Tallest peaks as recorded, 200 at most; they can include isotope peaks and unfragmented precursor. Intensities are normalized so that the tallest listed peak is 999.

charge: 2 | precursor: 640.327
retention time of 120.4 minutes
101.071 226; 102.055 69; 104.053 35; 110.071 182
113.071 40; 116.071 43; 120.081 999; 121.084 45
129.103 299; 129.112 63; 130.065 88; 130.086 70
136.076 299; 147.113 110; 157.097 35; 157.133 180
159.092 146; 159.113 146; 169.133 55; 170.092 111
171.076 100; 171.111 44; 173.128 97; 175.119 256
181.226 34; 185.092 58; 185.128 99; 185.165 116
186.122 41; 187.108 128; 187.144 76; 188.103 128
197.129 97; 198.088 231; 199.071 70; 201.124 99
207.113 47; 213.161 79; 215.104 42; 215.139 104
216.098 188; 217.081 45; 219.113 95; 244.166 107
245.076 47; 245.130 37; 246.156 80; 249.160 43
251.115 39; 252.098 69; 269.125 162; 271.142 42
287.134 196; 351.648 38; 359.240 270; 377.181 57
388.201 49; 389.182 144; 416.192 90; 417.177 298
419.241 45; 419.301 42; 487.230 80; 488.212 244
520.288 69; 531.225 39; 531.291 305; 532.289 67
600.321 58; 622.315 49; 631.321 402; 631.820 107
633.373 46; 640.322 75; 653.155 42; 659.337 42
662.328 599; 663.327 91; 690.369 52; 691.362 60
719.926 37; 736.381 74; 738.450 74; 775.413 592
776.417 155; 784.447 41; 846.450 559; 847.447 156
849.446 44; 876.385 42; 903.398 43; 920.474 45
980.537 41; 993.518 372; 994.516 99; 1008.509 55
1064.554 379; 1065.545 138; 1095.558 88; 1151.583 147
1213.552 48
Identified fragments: 175.119 y1, 246.156 y2, 359.240 y3, 531.291 y5, 662.328 y6, 775.413 y7, 846.450 y8, 993.518 y9, 1064.554 y10, 1151.583 y11, 216.098 b2, 287.134 b3, 198.088 b2-H2O, 199.071 b2-NH3, 269.125 b3-H2O, 416.192 b4-H2O, 417.177 b4-NH3, 487.230 b5-H2O, 488.212 b5-NH3, 600.321 b6-H2O, 903.398 b9-H2O, 101.071 a1, 188.103 a2, 631.321 prec-H2O^2+, 640.322 prec^2+, 157.133 AL-CO internal, 185.128 AL internal, 219.113 AF internal, 245.130 LM internal, 377.181 SAFA internal, 104.053 immonium M, 120.081 immonium F, 129.112 immonium R, 121.084 immonium F isotope, 532.289 y5 isotope, 631.820 prec-H2O^2+ isotope, 663.327 y6 isotope, 776.417 y7 isotope, 847.447 y8 isotope, 994.516 y9 isotope
Candidate: QSAFALMGDLAR (high, 99%)
Mods: none | Molecular formula: C55H90N16O17S | Monoisotopic mass: 1278.6391 Da | Explained intensity: 64% | Bond coverage: 10 of 11 | Residues the ladder does not order: G8-D9

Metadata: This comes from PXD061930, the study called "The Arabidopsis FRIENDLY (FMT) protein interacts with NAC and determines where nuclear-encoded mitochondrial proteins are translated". Sample: Arabidopsis thaliana. Recorded for this sample: material: seedlings; time: 8 days growth, 6 h biotin labelling; medium: liquid medium; extract: streptavidin-purified biotinylated proteins, on-bead trypsin digest. Peptides were generated by digestion with trypsin. Spectra were acquired on Q Exactive Plus.